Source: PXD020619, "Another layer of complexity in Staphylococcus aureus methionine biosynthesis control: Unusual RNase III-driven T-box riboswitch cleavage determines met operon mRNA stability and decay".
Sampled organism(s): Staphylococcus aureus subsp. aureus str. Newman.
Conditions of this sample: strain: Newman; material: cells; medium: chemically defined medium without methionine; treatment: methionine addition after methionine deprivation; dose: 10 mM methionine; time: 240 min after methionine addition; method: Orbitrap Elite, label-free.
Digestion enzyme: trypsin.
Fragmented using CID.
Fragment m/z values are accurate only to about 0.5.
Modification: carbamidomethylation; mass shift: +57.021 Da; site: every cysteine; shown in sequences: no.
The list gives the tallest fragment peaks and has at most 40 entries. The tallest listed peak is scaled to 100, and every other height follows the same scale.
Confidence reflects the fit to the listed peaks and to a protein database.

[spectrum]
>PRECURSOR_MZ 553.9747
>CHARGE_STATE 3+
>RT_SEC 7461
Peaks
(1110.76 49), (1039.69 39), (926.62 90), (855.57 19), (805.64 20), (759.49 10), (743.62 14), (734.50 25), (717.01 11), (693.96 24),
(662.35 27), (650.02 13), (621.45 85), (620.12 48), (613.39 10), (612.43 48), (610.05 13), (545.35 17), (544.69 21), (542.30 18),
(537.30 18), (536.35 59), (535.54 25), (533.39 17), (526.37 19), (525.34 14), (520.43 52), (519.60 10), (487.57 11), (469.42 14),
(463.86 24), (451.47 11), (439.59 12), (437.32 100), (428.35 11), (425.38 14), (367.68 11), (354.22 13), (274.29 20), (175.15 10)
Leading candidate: AGNAALEEVALALYVR 90%
Modified residues: none
Elemental formula: C74H122N20O23
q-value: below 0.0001
Neutral mass: 1658.902 Da
Ion assignments:
175.15 → y1
274.29 → y2
437.32 → y3
621.45 → y5
734.50 → y6
805.64 → y7
855.57 → b9
428.35 → b9^2
926.62 → b10
463.86 → b10^2
1039.69 → b11
520.43 → b11^2
1110.76 → b12
612.43 → b13^2
693.96 → b14^2
743.62 → b15^2
533.39 → y4-NH3